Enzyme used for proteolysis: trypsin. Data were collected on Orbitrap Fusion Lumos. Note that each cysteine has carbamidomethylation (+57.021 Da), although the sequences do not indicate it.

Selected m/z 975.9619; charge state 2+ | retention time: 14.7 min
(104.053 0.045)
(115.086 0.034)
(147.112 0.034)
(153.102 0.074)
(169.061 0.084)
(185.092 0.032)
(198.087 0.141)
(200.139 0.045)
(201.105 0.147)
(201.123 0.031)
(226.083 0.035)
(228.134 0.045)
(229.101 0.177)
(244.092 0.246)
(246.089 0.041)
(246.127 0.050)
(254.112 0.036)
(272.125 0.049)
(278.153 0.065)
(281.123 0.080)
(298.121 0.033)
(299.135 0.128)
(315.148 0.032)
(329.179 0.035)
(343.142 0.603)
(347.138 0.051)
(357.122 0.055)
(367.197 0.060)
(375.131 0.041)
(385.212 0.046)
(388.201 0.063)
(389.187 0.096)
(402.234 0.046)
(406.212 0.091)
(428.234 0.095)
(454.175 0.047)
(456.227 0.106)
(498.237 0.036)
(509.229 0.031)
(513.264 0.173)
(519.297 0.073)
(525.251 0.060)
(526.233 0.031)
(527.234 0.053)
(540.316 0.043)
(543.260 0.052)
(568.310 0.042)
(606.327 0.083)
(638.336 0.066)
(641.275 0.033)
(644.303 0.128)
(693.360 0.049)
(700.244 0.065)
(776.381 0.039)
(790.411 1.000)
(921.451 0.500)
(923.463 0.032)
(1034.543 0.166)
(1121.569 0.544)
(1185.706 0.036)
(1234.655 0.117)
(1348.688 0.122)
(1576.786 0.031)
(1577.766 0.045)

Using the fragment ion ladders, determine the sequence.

The precursor sits at m/z 975.9619 with charge 2+, so the neutral mass is 1949.909 Da.

The y ladder begins at 19.018 (water plus a proton) and is read from the C-terminus:
y1 147.112: +128.094 = K
y2 278.153: +131.041 = M
y3 406.212: +128.059 = Q
y4 519.297: +113.085 = L/I
y5 606.327: +87.030 = S
y6 693.360: +87.033 = S
y7 790.411: +97.051 = P
y8 921.451: +131.040 = M
y9 1034.543: +113.092 = L/I
y10 1121.569: +87.026 = S
y11 1234.655: +113.086 = L/I
y12 1348.688: +114.033 = N
y14 1576.786: +228.098 = a gap, perhaps D + L/I, or E + V, or M + P, or N + N
Delta (MH+ - last y): 374.13 = an open gap

b ions in order from the N-terminus, measured from a proton (1.007):
b ion 244.092: +243.085 = a gap, perhaps D + Q, or E + N, or G + W
b ion 375.131: +131.039 = M

Together the steps give (243.085 Da)M(228.098 Da)NLSLMPSSLQMK, with each open stretch written as its mass. L is written for L/I.

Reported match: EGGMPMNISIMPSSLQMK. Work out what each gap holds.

Gap 243.085 -> EGG (243.086)
Gap 228.098 -> PM (228.093)
Total: 1949.908 Da calculated, 1949.909 Da from the precursor.

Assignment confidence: secure, 99%
Fragment assignments: {"M immonium": 104.053, "y1": 147.112, "b2-H2O": 169.061, "int PS": 185.092, "int NI-CO": 200.139, "int MP-CO": 201.105, "int IS": 201.123, "b3-H2O": 226.083, "int NI": 228.134, "int MP": 229.101, "b3": 244.092, "int MN": 246.089, "int PSS-H2O": 254.112, "int PSS": 272.125, "y2": 278.153, "int SLQ": 329.179, "int PMN": 343.142, "a4": 347.138, "b4-H2O": 357.122, "b4": 375.131, "y3-H2O": 388.201, "y3-NH3": 389.187, "y3": 406.212, "b5-H2O": 454.175, "int PMNI": 456.227, "int PSSLQ": 513.264, "y4": 519.297, "int PMNIS": 543.260, "y5": 606.327, "int PSSLQM": 644.303, "y6": 693.360, "b7-NH3": 700.244, "y7": 790.411, "y8": 921.451, "y9": 1034.543, "y10": 1121.569, "y11": 1234.655, "y12": 1348.688, "y14": 1576.786}